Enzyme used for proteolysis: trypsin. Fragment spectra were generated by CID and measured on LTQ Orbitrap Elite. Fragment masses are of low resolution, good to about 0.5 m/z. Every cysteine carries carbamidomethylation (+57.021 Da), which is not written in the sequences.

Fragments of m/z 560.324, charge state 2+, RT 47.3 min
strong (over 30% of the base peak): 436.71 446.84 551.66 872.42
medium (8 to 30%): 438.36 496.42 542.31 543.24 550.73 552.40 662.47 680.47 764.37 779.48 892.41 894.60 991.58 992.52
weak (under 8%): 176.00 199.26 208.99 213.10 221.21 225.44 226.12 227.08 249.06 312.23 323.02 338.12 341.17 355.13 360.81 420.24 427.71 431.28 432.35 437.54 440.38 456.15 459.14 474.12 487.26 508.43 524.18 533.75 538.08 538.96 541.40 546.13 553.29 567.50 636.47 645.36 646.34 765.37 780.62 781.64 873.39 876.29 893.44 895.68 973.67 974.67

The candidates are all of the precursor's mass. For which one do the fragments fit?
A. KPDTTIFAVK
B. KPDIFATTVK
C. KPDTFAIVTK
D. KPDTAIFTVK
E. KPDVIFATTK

Option: E; peptide: KPDVIFATTK. The number of matched b and y ions is 10 for A, 9 for B, 10 for C, 9 for D and 15 for E.

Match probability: 99%
Peak annotations: {"b8 2+": 436.71, "precursor-H2O 2+": 551.66, "b8": 872.42, "y9": 991.58, "y8": 894.60, "y9 13C": 992.52, "y9 2+": 496.42, "y6-H2O": 662.47, "y7": 779.48, "y6": 680.47, "y8 13C": 895.68, "b2": 226.12, "y7 13C": 780.62, "y5": 567.50, "b4": 440.38, "b3": 341.17, "b8 13C": 873.39, "y4": 420.24}